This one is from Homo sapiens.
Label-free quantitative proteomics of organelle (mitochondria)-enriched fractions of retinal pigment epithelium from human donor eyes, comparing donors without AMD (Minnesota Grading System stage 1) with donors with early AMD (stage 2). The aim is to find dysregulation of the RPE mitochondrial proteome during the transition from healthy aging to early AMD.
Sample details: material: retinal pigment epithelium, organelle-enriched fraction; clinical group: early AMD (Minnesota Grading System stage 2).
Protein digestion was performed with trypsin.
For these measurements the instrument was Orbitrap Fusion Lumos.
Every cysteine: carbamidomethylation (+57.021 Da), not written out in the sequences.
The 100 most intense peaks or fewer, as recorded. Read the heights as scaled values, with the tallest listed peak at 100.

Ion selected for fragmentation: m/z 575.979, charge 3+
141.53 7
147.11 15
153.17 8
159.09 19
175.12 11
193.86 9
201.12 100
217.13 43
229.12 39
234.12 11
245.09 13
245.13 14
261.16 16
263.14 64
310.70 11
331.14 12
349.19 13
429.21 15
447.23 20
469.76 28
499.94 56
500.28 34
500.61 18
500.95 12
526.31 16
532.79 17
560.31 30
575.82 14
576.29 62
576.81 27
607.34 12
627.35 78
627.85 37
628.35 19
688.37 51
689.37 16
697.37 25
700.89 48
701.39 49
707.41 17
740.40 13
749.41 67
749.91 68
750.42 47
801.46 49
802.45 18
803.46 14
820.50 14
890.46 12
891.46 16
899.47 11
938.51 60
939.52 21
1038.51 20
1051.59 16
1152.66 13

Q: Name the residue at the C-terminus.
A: Arginine (R)

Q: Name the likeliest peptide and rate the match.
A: VEPFTTLHIQLQSGR (very high, 99%)

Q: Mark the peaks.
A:
  175.12 y1
  447.23 y4
  560.31 y5
  688.37 y6
  801.46 y7
  938.51 y8
  469.76 y8 2+
  1051.59 y9
  526.31 y9 2+
  1152.66 y10
  627.35 y11 2+
  700.89 y12 2+
  749.41 y13 2+
  499.94 y13 3+
  229.12 b2
  740.40 y13-H2O 2+
  201.12 a2
  217.13 internal-PF-CO
  245.13 internal-PF
  500.28 y13 3+ 13C
  500.61 y13 3+ 13C2
  500.95 y13 3+ 13C3
  627.85 y11 2+ 13C
  628.35 y11 2+ 13C2
  689.37 y6 13C
  701.39 y12 2+ 13C
  749.91 y13 2+ 13C
  750.42 y13 2+ 13C2
  939.52 y8 13C